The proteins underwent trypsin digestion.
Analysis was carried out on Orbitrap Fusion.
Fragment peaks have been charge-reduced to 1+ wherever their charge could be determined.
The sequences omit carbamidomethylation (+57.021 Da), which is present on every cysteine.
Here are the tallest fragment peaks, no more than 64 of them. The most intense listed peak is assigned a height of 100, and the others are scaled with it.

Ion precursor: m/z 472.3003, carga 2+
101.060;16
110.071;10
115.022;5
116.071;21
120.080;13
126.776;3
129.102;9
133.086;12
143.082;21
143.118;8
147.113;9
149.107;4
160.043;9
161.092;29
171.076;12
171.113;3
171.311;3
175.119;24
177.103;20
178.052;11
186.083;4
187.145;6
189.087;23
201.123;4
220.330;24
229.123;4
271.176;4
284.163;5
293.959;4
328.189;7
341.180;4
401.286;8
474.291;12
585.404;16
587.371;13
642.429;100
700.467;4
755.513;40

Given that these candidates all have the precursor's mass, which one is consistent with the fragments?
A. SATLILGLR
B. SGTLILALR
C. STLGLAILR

C fits best.

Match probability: 99%
Peak assignments: 143.118 -> internal LG-CO; 161.092 -> a2; 171.076 -> b2-H2O; 171.113 -> internal LG; 175.119 -> y1; 189.087 -> b2; 271.176 -> y2-NH3; 284.163 -> b3-H2O; 341.180 -> b4-H2O; 401.286 -> y3; 585.404 -> y5; 642.429 -> y6; 755.513 -> y7